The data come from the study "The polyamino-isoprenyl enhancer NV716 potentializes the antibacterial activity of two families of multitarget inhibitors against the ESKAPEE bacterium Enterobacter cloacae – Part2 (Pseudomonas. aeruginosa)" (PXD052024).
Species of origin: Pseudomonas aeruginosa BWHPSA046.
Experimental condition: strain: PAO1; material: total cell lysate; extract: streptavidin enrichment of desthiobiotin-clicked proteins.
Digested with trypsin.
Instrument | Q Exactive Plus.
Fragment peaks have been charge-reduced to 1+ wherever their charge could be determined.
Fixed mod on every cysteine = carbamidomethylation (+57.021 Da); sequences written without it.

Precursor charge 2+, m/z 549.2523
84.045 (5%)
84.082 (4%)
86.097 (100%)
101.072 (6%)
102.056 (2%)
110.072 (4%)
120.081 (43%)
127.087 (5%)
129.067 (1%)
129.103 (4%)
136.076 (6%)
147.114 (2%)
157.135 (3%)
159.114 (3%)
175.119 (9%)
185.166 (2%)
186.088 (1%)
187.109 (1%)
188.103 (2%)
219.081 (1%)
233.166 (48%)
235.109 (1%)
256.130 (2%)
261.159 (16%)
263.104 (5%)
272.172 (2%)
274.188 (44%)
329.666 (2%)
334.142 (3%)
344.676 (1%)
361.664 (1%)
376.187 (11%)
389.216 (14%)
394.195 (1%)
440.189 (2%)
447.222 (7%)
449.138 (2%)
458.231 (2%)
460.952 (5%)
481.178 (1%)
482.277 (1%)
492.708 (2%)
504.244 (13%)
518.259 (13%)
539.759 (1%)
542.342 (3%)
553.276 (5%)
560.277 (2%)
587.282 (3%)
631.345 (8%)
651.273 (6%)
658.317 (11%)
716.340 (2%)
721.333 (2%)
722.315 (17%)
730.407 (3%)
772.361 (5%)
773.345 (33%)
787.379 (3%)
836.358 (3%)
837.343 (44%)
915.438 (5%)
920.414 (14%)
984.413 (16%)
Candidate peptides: {"IFDAM[Oxidation]N[Deamidated]DVR": "99%"}
Formula: C46H72N12O17S; Monoisotopic mass: 1096.4859 Da; Mass error: +3.8 ppm; Neutral mass: 1096.490 Da
Peak labels:
  86.097 Imm-L/I
  233.166 a2
  274.188 y2
  837.343 y7
  120.081 Imm-F
  773.345 y7-64
  722.315 y6
  984.413 y8
  261.159 b2
  389.216 y3
  920.414 y8-64
  504.244 y4
  658.317 y6-64
  376.187 b3
  175.119 y1
  447.222 b4
  651.273 y5
  263.104 int(FD)
  587.282 y5-64
  334.142 int(FDA)
  449.138 int(DAM[Oxidation]N[Deamidated])
  492.708 y8^2
  235.109 int(FD-28)
  219.081 int(AM[Oxidation])
  481.178 int(FDAM[Oxidation])
  361.664 y6^2